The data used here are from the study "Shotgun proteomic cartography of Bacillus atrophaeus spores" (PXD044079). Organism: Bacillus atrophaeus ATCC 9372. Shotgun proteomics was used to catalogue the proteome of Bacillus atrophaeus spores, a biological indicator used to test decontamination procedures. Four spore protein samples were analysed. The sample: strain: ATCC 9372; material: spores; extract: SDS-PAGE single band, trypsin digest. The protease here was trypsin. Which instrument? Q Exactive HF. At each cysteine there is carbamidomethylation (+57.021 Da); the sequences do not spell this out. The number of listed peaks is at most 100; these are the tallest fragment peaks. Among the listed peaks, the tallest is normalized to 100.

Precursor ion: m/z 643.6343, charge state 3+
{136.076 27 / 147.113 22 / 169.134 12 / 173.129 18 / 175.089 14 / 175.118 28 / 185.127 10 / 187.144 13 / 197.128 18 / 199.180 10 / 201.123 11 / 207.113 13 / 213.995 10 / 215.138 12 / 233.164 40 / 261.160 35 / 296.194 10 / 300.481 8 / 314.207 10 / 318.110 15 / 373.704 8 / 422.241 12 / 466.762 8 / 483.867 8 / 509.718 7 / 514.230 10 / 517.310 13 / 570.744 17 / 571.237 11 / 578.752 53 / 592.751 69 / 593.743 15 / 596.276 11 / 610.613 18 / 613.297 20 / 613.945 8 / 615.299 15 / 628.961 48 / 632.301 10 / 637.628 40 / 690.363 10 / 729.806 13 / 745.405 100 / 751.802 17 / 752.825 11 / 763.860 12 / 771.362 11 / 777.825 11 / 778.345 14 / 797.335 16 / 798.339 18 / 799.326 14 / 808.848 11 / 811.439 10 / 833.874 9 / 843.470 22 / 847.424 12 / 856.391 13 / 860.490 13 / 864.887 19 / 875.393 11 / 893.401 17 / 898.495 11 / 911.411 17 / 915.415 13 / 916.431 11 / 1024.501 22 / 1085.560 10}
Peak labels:
173.129,a2
175.118,y1
201.123,b2
296.194,b3-H2O
314.207,b3
517.310,y5
592.751,y11^2
610.613,y17^3
637.628,precursor-H2O^3
751.802,y14^2
864.887,y16^2
915.415,y17^2
Interpretation: VTILCTGSQGEPMAALSR, carrying a calcium ion in place of two protons (+37.947 Da) at an undetermined site
How sure: about even
Measured neutral mass: 1927.881 Da